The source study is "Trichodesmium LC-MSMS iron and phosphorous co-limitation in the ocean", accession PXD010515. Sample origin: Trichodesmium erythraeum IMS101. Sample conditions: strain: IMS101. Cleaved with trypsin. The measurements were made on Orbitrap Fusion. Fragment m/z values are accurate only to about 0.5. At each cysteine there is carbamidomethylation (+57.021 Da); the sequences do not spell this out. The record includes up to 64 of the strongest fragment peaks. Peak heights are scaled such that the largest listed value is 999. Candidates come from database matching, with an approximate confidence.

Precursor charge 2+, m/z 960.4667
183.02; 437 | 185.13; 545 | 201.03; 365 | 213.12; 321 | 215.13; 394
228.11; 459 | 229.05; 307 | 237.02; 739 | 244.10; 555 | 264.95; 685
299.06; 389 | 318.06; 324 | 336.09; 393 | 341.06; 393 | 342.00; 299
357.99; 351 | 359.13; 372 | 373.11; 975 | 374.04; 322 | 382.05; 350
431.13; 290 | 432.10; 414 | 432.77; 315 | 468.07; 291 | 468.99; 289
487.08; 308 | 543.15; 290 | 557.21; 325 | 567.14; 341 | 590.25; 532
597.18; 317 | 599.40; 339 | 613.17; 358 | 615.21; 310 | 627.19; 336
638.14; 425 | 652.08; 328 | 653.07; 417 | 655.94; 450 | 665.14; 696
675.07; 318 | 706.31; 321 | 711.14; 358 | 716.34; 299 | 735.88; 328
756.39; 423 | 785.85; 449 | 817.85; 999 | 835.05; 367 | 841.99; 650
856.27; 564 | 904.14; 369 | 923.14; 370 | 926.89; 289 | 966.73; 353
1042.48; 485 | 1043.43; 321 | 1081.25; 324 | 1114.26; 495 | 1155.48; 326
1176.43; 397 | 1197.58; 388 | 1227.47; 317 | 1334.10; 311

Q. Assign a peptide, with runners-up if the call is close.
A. TYAEDNALAEELLQDPK
Estimated probability: 0.99

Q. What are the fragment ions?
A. a2 237.02, y2 244.10, b2 264.95, b3-H2O 318.06, b3 336.09, y3 359.13, y4 487.08, y9 1042.48, y9 M+1 1043.43, y10 1155.48

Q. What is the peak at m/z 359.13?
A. The peak at m/z 359.13 comes from y3, that is, the last 3 residues (DPK), charge 1+.

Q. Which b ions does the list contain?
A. b2 and b3.

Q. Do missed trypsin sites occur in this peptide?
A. No, none.